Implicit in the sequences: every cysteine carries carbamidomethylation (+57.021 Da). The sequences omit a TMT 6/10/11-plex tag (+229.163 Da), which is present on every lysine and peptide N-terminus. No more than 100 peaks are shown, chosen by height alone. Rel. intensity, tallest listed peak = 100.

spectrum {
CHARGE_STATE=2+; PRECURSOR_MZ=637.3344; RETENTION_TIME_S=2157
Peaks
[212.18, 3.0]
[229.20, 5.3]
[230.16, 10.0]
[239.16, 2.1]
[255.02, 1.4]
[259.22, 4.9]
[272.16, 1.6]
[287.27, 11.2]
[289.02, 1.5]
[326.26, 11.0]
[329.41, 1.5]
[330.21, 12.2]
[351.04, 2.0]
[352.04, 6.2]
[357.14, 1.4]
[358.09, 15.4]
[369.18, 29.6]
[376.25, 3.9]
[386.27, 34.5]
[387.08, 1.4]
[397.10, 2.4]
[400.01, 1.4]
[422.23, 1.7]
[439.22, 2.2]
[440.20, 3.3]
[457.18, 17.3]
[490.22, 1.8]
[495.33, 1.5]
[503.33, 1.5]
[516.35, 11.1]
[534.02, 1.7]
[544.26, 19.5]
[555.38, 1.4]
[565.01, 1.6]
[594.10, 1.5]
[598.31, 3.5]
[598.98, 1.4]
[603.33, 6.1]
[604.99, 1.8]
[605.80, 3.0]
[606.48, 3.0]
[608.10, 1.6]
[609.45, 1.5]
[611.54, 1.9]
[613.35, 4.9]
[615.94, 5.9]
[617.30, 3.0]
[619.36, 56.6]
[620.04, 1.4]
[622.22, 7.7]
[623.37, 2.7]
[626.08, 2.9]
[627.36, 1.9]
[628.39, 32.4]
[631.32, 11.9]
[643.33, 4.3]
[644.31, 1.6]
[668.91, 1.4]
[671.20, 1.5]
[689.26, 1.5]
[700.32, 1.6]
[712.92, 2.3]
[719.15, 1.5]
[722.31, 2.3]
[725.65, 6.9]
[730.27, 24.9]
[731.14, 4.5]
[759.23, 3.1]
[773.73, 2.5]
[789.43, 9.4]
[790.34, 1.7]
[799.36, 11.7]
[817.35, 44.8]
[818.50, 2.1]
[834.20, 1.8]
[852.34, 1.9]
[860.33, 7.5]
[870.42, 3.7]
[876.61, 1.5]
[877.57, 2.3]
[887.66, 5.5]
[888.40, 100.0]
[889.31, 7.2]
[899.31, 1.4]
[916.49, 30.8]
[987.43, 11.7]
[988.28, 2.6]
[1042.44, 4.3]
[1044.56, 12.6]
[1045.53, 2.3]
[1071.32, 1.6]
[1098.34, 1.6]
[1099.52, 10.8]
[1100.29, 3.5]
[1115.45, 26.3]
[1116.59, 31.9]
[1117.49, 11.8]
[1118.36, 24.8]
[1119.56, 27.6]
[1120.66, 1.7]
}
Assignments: y5 2+ = 229.20, a1 = 259.22, b1 = 287.27, a2 = 330.21, b2 = 358.09, y4-NH3 = 369.18, y4 = 386.27, y4 M+1 = 387.08, y5-H2O = 439.22, y5-NH3 = 440.20, y5 = 457.18, a3 = 516.35, b3 = 544.26, a4 = 603.33, b4-H2O = 613.35, p-H2O 2+ = 628.39, b4 = 631.32, y6 = 643.33, y6 M+1 = 644.31, y7 = 730.27, y7 M+1 = 731.14, b5-H2O = 799.36, b5 = 817.35, b5 M+1 = 818.50, b6-H2O = 870.42, b6 = 888.40, b6 M+1 = 889.31, y8 = 916.49, y9 = 987.43, y9 M+1 = 988.28, b8 = 1042.44, b9 = 1099.52
Possible peptides:
1. GAWSWAPGGR, 0.99
PTMs: only the fixed ones
Theoretical neutral mass: 1272.6566 Da
Mass error: -1.9 ppm
Explained intensity: 57%
Bonds covered: 8 of 9
From protein: E3 ubiquitin-protein ligase RNF181 (Rnf181, Q9CY62)
Location: 33-42
Taxon: Mus musculus
Observed mass: 1272.654 Da
Order not fixed by the main ion series: P7-G8

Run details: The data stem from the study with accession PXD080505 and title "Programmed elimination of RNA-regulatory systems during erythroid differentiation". Organisms in this study: Homo sapiens and Mus musculus. Experimental condition: material: sorted blood reticulocytes; method: TMT multiplexed, SPS-MS3 with FAIMS; fraction: BPRP fraction 02. The protein sample was treated with trypsin for digestion. Acquired with CID fragmentation. Expect fragment mass errors of up to 0.5 m/z.